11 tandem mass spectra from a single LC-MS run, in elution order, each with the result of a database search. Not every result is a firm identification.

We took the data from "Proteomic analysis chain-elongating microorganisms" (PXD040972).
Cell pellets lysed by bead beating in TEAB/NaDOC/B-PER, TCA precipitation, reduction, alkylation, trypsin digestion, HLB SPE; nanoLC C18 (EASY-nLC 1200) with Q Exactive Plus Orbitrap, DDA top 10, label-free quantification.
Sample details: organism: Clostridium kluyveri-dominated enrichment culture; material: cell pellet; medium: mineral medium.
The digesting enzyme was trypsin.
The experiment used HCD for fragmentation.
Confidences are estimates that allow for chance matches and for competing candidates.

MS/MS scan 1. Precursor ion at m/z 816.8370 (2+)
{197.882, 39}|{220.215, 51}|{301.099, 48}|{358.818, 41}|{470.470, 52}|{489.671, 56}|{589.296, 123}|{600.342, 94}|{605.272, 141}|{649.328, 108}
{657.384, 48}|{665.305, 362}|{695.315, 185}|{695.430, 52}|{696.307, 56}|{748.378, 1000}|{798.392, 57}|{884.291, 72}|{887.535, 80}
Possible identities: unassigned
Precursor neutral mass: 1631.659 Da

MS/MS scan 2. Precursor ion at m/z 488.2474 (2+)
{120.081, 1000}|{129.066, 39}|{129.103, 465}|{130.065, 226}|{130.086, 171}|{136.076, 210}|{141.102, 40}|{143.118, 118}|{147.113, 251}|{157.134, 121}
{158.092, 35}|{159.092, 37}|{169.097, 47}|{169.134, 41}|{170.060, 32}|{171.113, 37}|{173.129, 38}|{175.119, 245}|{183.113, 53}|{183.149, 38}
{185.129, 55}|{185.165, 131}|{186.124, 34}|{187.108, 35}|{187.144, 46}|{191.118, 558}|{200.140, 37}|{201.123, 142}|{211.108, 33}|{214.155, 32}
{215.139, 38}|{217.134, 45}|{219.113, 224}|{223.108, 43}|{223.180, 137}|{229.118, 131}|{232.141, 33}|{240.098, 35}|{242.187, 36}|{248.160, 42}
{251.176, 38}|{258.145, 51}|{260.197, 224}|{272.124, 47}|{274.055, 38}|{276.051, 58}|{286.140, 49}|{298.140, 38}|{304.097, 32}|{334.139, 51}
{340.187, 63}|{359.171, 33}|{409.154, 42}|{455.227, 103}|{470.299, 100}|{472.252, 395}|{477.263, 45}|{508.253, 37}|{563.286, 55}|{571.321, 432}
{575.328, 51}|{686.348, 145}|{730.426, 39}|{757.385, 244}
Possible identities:
1) VSVWVDDR | long shot
Precursor neutral mass: 974.480 Da
Explained peaks: 158.09 -> y1-NH3; 159.09 -> imm. W; 169.10 -> b2-H2O; 175.12 -> y1; 187.11 -> b2; 472.25 -> b4; 571.32 -> b5; 686.35 -> b6

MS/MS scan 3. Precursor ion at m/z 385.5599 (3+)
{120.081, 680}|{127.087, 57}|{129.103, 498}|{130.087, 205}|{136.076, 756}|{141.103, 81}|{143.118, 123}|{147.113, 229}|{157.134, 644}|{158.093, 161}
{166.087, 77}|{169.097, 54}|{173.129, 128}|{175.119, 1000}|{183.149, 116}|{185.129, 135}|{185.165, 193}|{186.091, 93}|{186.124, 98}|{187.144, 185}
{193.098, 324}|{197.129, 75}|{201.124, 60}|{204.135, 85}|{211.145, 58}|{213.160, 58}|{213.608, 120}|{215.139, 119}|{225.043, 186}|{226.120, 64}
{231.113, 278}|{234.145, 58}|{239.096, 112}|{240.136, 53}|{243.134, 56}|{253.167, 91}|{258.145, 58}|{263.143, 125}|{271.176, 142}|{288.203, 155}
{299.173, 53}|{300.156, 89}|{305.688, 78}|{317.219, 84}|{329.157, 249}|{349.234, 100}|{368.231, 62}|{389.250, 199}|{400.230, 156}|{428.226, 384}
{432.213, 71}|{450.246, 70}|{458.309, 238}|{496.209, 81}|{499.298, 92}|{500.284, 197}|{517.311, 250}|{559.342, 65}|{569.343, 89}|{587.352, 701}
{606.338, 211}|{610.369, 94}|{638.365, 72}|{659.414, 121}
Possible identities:
1) DGRVPLQTLR | near certain
Calculated mass: 1153.6568 Da; Explained intensity: 29%; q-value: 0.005; Precursor neutral mass: 1153.658 Da
Explained peaks: 158.09 -> y1-NH3; 175.12 -> y1; 186.12 -> y3-H2O++; 263.14 -> b5++; 271.18 -> y2-NH3; 288.20 -> y2; 329.16 -> b3; 389.25 -> y3; 400.23 -> a4; 428.23 -> b4; 499.30 -> y4-H2O; 500.28 -> y4-NH3; 517.31 -> y4; 610.37 -> a6; 638.37 -> b6

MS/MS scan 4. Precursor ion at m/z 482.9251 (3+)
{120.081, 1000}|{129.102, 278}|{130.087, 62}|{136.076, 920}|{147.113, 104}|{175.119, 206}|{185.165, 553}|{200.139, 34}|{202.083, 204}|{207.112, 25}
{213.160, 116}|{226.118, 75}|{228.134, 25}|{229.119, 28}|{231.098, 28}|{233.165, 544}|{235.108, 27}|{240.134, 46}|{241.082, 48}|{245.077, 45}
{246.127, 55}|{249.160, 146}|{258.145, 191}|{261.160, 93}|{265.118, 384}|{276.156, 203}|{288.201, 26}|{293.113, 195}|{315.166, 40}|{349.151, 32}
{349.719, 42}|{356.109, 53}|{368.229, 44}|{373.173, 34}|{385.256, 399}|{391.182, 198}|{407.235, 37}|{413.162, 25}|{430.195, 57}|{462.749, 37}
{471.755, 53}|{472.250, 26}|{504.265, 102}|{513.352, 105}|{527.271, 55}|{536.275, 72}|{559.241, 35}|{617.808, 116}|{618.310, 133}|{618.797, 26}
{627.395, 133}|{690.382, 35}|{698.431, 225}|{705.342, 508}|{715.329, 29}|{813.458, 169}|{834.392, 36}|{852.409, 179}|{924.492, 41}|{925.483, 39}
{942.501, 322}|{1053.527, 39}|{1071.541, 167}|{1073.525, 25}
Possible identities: no reliable match
Precursor neutral mass: 1445.753 Da

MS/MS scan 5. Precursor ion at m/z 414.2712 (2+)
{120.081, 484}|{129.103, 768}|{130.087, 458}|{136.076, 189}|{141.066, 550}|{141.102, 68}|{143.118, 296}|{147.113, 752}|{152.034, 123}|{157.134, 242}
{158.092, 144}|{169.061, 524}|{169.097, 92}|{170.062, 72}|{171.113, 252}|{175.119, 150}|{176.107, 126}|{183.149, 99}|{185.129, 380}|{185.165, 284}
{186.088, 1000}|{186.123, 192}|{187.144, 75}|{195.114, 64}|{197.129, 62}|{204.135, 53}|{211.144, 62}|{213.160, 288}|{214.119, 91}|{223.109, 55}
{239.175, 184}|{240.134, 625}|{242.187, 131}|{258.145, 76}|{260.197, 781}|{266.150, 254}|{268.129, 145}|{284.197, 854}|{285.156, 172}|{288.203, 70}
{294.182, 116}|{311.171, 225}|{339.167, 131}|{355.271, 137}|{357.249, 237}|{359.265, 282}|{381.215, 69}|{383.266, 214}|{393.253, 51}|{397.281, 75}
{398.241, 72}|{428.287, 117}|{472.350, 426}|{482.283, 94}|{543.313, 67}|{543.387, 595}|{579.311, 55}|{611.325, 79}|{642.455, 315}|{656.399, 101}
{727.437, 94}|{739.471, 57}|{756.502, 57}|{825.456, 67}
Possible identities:
1) ANVALVIK | near certain
Calculated mass: 826.5276 Da; Explained intensity: 53%; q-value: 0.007; Precursor neutral mass: 826.528 Da
Explained peaks: 129.10 -> y1-H2O; 130.09 -> y1-NH3; 147.11 -> y1; 158.09 -> a2; 169.06 -> b2-NH3; 186.09 -> b2; 242.19 -> y2-H2O; 260.20 -> y2; 268.13 -> b3-NH3; 284.20 -> internal VAL; 285.16 -> b3; 339.17 -> b4-NH3; 359.27 -> y3; 383.27 -> internal VALV; 397.28 -> internal ALVI; 398.24 -> internal NVAL; 472.35 -> y4; 543.39 -> y5; 642.46 -> y6; 739.47 -> y7-NH3; 756.50 -> y7

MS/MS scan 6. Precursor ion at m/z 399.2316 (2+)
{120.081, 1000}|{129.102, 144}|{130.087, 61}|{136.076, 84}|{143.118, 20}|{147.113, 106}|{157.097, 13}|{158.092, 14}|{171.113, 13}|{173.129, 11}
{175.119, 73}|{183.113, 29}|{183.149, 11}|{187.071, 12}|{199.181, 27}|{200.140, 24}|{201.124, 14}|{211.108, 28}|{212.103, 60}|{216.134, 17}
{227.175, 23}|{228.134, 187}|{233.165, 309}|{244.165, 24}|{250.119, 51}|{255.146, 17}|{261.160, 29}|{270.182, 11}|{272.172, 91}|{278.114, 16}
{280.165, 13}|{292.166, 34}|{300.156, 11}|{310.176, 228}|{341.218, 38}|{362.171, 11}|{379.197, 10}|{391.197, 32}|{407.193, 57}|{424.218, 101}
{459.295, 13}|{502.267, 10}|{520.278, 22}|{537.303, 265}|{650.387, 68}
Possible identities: unknown
Precursor neutral mass: 796.449 Da

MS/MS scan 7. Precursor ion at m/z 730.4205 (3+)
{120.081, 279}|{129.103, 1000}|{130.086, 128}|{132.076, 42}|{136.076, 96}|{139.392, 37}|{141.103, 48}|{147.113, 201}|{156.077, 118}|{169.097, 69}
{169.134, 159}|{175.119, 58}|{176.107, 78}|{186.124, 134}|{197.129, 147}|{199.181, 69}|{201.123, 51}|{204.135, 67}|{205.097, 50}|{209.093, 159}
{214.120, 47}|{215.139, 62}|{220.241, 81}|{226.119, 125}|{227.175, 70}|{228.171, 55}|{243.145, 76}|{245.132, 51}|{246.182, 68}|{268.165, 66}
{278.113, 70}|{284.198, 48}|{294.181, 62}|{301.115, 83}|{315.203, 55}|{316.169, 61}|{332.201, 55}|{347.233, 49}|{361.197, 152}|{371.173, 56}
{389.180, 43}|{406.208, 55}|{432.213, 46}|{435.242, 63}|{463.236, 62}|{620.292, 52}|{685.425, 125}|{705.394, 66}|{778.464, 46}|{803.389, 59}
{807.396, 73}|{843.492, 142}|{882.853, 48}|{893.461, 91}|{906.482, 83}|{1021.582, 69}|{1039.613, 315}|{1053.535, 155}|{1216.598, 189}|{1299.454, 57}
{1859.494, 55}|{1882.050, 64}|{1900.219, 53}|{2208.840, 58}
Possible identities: no reliable match
Precursor neutral mass: 2188.240 Da

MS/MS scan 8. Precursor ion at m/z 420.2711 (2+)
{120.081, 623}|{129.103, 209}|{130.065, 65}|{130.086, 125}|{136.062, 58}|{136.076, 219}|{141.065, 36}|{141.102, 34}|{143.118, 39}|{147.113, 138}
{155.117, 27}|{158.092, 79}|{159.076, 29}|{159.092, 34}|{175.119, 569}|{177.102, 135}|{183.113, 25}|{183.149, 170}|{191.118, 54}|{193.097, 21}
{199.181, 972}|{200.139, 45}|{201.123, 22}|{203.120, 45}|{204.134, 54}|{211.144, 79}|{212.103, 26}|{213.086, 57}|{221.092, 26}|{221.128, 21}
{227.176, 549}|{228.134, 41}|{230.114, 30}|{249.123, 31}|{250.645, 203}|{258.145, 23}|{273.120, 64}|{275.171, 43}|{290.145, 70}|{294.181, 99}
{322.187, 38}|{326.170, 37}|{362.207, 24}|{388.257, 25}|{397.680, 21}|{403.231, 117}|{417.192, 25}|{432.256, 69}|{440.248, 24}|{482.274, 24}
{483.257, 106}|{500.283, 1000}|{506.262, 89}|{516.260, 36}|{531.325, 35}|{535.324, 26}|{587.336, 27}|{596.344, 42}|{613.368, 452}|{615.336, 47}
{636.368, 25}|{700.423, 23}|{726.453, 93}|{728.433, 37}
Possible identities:
1) LLLPIDR | very likely
Calculated mass: 838.5276 Da; Explained intensity: 61%; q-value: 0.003; Precursor neutral mass: 838.528 Da
Explained peaks: 158.09 -> y1-NH3; 175.12 -> y1; 183.15 -> internal LP-CO; 199.18 -> a2; 211.14 -> internal LP; 227.18 -> b2; 250.65 -> y4++; 273.12 -> y2-NH3; 290.15 -> y2; 326.17 -> internal PID; 403.23 -> y3; 482.27 -> y4-H2O; 483.26 -> y4-NH3; 500.28 -> y4; 596.34 -> y5-NH3; 613.37 -> y5; 726.45 -> y6

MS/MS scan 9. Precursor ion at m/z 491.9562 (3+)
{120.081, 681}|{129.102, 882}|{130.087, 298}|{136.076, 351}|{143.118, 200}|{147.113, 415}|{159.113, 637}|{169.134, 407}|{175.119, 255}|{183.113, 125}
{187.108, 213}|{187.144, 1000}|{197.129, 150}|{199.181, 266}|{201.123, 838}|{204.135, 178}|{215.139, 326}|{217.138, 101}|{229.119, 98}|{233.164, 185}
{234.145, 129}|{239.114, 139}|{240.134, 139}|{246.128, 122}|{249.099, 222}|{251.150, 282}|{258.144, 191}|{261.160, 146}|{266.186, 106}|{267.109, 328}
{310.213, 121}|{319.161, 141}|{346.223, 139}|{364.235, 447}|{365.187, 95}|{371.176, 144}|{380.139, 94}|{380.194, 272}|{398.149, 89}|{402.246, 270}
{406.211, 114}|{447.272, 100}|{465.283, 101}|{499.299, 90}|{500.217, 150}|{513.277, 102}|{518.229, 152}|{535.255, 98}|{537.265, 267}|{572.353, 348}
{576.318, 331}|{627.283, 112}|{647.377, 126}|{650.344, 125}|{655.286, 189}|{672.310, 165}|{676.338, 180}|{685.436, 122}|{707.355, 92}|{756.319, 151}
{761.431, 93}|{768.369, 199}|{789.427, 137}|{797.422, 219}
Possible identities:
1) VRQEYLLGIGGIR | very likely
Calculated mass: 1472.8463 Da; Explained intensity: 17%; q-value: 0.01; Precursor neutral mass: 1472.847 Da
Explained peaks: 120.08 -> b2-NH3++; 136.08 -> imm. Y; 175.12 -> y1; 402.25 -> y4; 513.28 -> b4; 572.35 -> y6; 676.34 -> b5; 685.44 -> y7; 761.43 -> a6; 789.43 -> b6

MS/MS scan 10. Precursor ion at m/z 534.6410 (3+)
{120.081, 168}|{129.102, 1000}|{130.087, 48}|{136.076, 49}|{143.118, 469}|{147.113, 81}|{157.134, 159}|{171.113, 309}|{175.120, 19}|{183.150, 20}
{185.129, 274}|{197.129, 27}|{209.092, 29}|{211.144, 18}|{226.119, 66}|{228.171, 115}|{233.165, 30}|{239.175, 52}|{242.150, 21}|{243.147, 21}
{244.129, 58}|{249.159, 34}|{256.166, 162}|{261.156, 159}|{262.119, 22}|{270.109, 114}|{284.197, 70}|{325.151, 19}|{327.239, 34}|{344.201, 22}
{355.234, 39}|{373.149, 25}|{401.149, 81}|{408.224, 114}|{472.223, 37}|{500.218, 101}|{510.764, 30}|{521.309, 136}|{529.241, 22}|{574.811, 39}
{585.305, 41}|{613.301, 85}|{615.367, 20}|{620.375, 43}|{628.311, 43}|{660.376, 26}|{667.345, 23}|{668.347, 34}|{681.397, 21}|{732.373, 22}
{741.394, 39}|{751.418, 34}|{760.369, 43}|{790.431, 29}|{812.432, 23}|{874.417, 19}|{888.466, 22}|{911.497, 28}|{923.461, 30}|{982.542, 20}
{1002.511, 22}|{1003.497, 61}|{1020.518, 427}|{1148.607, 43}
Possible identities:
1) GILAVGTDLFHIFAK | likely
Precursor neutral mass: 1600.901 Da
Explained peaks: 120.08 -> imm. F; 129.10 -> y1-H2O; 130.09 -> y1-NH3; 143.12 -> a2; 147.11 -> y1; 171.11 -> b2; 284.20 -> b3; 327.24 -> a4; 355.23 -> b4; 574.81 -> y10++; 615.37 -> y5; 1148.61 -> y10

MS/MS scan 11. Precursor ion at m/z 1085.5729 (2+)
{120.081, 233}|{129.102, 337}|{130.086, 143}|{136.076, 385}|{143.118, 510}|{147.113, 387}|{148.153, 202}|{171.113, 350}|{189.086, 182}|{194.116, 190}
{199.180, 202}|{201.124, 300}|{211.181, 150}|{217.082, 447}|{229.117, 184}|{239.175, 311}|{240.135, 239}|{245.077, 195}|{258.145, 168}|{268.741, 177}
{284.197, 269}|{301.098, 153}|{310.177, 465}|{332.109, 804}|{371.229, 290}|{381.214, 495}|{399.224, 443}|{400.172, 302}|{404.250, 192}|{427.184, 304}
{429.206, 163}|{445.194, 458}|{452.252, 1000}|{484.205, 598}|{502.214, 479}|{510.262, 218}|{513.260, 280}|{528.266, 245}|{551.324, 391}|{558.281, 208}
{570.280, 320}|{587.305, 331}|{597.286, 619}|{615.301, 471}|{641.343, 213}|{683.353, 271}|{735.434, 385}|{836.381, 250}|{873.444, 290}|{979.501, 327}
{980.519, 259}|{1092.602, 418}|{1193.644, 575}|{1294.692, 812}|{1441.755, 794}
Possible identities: no peptide assigned
Precursor neutral mass: 2169.131 Da